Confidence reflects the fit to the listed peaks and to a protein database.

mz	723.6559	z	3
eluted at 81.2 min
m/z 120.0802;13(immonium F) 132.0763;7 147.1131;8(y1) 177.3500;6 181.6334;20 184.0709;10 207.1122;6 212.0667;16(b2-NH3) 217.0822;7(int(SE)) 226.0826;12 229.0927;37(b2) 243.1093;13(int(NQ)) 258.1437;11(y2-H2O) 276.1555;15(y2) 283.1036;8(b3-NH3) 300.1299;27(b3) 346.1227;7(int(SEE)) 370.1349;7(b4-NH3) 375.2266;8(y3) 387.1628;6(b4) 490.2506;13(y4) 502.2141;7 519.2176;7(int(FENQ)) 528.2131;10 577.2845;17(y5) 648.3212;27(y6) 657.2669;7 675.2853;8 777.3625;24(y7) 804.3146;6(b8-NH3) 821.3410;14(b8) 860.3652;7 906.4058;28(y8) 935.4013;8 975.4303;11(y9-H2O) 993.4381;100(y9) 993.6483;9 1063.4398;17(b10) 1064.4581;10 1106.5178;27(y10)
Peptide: NNASASFENQLSEEASDVEK [confident, 99%]
PTMs: none | Formula: C88H137N25O39 | Cleavages seen: 14 of 19 | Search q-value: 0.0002 | Observed mass: 2167.946 Da | Peptide ends: one end was not made by the enzyme

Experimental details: The sample originates from Arabidopsis thaliana. Recorded for this sample: genotype: DCS2 overexpression (YFP tag); treatment: immunoprecipitation bait DCS2 (YFP tag). The protein sample was treated with trypsin for digestion. Fragment spectra were generated by HCD and measured on Orbitrap Fusion.